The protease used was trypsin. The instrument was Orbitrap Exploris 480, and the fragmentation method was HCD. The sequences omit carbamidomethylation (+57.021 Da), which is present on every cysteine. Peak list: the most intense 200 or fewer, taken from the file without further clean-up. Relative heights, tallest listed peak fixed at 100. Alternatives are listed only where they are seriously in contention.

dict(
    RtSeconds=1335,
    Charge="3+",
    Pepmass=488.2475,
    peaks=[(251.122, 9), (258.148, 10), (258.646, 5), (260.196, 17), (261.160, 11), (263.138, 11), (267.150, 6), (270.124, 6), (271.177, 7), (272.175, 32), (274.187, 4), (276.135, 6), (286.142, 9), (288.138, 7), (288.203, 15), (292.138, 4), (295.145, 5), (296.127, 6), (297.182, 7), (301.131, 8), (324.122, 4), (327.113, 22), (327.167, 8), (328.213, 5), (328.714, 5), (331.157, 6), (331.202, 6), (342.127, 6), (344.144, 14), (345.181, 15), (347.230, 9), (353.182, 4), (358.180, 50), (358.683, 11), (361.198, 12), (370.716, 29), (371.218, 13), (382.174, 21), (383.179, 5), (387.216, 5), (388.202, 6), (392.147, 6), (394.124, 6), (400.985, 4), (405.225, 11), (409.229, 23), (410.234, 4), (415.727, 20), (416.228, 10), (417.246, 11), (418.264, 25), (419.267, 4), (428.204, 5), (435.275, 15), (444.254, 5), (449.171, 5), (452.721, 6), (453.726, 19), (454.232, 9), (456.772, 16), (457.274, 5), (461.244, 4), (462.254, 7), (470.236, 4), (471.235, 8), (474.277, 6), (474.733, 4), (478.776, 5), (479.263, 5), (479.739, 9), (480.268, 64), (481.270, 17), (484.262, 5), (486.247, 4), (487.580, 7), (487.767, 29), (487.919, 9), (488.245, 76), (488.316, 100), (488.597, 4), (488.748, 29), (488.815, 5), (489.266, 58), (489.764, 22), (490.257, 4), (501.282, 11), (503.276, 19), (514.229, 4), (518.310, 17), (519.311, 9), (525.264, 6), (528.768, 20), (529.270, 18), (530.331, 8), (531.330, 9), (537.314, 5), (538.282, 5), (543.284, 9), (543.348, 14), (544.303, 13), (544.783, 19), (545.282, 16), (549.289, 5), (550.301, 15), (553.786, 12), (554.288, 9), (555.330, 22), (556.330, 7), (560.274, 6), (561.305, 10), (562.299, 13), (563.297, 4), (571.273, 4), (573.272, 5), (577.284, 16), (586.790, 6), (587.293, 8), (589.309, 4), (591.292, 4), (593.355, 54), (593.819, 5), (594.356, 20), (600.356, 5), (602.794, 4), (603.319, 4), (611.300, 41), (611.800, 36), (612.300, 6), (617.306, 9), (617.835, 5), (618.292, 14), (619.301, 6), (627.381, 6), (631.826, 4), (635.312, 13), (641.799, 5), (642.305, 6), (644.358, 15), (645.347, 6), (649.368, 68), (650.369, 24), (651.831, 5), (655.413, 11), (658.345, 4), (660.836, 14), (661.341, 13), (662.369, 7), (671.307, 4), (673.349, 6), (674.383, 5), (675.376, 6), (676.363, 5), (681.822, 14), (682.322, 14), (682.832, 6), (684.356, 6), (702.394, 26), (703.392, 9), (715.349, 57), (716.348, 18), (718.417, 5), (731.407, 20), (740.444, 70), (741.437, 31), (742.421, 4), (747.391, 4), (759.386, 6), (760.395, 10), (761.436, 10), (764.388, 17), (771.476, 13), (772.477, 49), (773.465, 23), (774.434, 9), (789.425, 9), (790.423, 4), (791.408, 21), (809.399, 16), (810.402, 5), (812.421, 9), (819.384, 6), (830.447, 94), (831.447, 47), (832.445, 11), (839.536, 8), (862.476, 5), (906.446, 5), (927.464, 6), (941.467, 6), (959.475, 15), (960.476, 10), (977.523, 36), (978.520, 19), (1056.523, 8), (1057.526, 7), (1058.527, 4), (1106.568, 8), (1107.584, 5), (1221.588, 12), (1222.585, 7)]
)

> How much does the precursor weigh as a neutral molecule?
Computed: 1461.721 Da. Method: (m/z − 1.00728) × 3.

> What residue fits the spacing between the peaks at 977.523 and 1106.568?
Spacing 129.045 -> glutamate (E), residue mass 129.043.

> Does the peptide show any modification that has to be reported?
No modifications to list.

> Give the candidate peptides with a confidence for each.
AAVDEFGAFHGTLK
ID confidence: near certain

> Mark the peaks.
mz,ion
830.447,y8+
480.268,y9-H2O++
831.447,y8+ isotope
611.300,y11++
977.523,y9+
611.800,y11++ isotope
702.394,y6+
418.264,y4+
555.330,y5+
415.727,y8++
978.520,y9+ isotope
544.783,y10-H2O++
260.196,y2+
545.282,y10-H2O++ isotope
660.836,y12++
344.144,internal-VDE
661.341,y12++ isotope
1221.588,y11+
553.786,y10++
832.445,y8+ 2nd isotope
416.228,y8++ isotope
554.288,y10++ isotope
286.142,internal-AVD
703.392,y6+ isotope
1106.568,y10+
556.330,y5+ isotope
1222.585,y11+ isotope
612.300,y11++ 2nd isotope
392.147,internal-DEF
276.135,internal-FGA
387.216,y7++
449.171,internal-DEFG
651.831,y12-H2O++
537.314,y5-H2O+
514.229,b10-H2O++
602.794,y11-NH3++
419.267,y4+ isotope

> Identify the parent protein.
Alpha-2-macroglobulin (MXAN_0585, Q1DES0), residues 353 to 366.

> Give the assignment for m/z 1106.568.
For m/z 1106.568, the assignment is y10+: the last 10 residues (EFGAFHGTLK), charge 1+.